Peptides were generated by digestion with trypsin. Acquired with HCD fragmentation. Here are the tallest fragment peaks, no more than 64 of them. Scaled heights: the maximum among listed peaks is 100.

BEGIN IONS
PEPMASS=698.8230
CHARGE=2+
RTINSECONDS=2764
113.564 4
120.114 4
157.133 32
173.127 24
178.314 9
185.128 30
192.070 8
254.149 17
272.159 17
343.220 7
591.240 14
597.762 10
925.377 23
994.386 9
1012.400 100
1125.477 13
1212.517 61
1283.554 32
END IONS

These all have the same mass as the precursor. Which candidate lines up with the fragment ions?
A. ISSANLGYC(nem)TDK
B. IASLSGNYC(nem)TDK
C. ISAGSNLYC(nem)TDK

IASLSGNYC(nem)TDK, listed as B. Count the b and y ions that match: 2 for A, 8 for B and 4 for C.

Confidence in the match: very strong, 99%
Explained peaks: a2 (157.133), b2 (185.128), b3-18 (254.149), b3 (272.159), y4 (591.240), y10-18^2 (597.762), y7 (925.377), y8-18 (994.386), y8 (1012.400), y9 (1125.477), y10 (1212.517), y11 (1283.554)